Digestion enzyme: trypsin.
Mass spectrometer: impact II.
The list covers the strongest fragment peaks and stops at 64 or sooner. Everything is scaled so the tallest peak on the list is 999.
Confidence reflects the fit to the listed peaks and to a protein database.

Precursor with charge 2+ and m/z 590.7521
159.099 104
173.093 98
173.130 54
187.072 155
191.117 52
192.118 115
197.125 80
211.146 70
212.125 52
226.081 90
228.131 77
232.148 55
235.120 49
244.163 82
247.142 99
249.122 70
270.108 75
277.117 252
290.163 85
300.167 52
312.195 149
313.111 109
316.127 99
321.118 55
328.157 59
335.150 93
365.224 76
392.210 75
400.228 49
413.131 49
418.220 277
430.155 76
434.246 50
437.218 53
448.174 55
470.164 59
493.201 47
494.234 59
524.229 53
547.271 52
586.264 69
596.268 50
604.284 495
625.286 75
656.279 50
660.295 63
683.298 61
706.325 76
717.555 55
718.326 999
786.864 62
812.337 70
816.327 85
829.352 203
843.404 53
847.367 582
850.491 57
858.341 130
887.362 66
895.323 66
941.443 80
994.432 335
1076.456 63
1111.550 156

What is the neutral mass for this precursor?
Computed: 1179.490 Da. Method: (m/z − 1.00728) × 2.

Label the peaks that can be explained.
187.072 (b2+); 249.122 (internal FE-CO); 277.117 (internal FE); 316.127 (b3-H2O+); 418.220 (y3+); 430.155 (internal ENGE); 524.229 (y9-H2O++); 547.271 (y4+); 586.264 (y5-H2O+); 604.284 (y5+); 718.326 (y6+); 829.352 (y7-H2O+); 847.367 (y7+); 994.432 (y8+)

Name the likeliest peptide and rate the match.
#1 DAFENGEWGR (very strong)

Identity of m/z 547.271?
Ion y4+ is the peak at m/z 547.271: the last 4 residues (EWGR), charge 1+.

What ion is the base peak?
It is y6+ at m/z 718.326: the last 6 residues (NGEWGR), charge 1+.

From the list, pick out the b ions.
b2.